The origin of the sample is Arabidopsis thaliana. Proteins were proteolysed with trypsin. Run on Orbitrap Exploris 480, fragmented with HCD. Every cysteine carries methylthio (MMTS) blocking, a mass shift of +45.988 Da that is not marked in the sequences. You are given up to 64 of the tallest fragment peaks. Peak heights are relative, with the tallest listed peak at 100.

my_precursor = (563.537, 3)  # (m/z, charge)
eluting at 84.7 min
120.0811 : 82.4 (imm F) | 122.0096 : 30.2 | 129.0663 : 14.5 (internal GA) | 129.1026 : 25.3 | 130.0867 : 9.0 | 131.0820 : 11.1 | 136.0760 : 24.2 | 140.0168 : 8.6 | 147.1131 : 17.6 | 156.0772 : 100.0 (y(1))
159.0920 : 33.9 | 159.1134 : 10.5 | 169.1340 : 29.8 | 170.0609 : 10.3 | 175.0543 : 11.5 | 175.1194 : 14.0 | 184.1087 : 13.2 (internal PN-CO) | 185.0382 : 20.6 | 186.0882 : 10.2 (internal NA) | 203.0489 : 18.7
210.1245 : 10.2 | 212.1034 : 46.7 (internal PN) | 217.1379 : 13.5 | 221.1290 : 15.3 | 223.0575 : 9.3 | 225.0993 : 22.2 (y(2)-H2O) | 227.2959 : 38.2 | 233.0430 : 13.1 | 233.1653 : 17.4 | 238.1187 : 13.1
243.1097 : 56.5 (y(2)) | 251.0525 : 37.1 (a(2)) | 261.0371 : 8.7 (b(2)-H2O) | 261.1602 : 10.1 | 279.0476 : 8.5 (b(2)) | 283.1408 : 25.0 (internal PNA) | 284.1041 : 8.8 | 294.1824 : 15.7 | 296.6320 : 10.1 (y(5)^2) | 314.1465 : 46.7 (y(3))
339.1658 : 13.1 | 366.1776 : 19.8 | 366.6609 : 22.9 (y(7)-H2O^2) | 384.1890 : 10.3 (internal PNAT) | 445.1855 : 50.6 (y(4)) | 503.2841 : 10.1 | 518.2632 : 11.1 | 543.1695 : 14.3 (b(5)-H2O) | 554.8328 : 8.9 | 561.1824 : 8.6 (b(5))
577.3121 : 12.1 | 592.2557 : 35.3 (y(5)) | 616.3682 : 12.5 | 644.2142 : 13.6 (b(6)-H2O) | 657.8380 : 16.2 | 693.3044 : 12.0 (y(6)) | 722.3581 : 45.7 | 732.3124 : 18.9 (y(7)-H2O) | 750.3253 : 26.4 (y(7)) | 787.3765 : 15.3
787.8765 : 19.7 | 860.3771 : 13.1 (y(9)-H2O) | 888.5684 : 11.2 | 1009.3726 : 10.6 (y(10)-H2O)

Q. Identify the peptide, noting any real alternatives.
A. ECPNATCGAGTFMASH
Match confidence: 99%